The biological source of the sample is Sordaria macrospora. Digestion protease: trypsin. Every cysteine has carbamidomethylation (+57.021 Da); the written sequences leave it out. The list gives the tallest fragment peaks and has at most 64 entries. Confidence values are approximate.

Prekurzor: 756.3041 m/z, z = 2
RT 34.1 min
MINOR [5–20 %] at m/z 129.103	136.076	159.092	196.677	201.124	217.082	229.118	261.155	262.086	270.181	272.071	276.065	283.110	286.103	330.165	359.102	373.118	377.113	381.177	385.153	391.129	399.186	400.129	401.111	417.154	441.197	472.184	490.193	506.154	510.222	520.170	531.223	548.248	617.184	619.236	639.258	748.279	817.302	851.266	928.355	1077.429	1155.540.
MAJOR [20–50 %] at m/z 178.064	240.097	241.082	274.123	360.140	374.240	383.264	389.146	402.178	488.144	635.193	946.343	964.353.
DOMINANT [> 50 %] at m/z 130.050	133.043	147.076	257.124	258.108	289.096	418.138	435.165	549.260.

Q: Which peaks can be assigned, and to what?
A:
y1: 147.08
y3: 435.17
y4: 548.25
b2: 229.12
b3: 389.15
b4: 490.19
b5: 619.24
b6: 748.28
b8: 964.35
b9: 1077.43
y1-17: 130.05
y2-18: 257.12
y2-17: 258.11
y3-18: 417.15
y3-17: 418.14
y4-17: 531.22
b4-18: 472.18
b7-18: 817.30
b8-18: 946.34
a2: 201.12
internal SEL: 330.17
internal DCT-18: 359.10
internal TEE: 360.14
internal CTE-18: 373.12
internal DCT: 377.11
internal CTE: 391.13
internal LCQ: 402.18
internal DCTE: 506.15
internal CTEE: 520.17
immonium C(cam): 133.04

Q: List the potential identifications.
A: IDCTEESELCQQ 0.99

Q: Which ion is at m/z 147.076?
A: m/z 147.076 is identified as y1, representing the last residue (Q), charge 1+.

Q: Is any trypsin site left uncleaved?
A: No, none.